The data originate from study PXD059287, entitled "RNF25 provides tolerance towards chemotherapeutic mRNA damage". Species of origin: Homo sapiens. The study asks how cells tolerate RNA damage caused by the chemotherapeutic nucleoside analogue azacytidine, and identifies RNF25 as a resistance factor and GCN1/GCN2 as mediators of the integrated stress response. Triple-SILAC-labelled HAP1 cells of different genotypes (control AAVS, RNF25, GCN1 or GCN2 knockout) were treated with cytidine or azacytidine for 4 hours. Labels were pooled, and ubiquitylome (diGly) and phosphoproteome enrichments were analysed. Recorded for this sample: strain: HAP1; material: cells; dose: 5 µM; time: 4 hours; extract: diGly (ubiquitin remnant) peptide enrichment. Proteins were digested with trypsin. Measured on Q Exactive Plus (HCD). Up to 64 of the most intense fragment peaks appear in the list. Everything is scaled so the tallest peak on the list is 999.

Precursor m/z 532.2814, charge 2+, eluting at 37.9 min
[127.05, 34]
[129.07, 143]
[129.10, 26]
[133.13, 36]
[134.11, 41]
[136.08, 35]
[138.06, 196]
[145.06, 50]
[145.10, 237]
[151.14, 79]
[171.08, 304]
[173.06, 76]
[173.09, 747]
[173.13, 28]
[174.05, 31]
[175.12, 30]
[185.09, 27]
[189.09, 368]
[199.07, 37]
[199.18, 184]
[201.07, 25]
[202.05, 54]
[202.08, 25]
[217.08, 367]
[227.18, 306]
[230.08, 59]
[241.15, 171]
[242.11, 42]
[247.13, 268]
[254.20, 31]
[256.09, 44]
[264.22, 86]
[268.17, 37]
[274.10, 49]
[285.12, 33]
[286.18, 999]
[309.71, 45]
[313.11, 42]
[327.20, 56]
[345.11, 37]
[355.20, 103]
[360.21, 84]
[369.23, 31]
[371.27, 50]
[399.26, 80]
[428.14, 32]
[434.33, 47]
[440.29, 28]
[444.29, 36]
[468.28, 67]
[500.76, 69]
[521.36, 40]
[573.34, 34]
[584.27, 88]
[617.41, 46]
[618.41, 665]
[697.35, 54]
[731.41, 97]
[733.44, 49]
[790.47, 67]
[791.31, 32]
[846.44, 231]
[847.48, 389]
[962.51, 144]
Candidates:
- TDGGDPSGLLK[Label:2H(4)]: 99%
Modified residues: a SILAC label on K11
Monoisotopic mass: 1062.5495 Da
Bond coverage: 9 of 10
Protein: 5-aminolevulinate synthase, non-specific, mitochondrial (ALAS1, P13196)
Taxon: Homo sapiens
Precursor neutral mass: 1062.548 Da
Stretches of unproven order: G8-L9
Peak assignments: y1-18 at 133.13 | y1-17 at 134.11 | y1 at 151.14 | a2 at 189.09 | b2-18 at 199.07 | b2 at 217.08 | internal-DGG at 230.08 | internal-PSG at 242.11 | b3-18 at 256.09 | y2 at 264.22 | b3 at 274.10 | y6(2+) at 309.71 | b4-18 at 313.11 | internal-DGGD at 345.11 | internal-PSGL at 355.20 | b5-18 at 428.14 | y4 at 434.33 | internal-PSGLL at 468.28 | y5 at 521.36 | y6 at 618.41 | y7 at 733.44 | y9 at 847.48 | y10 at 962.51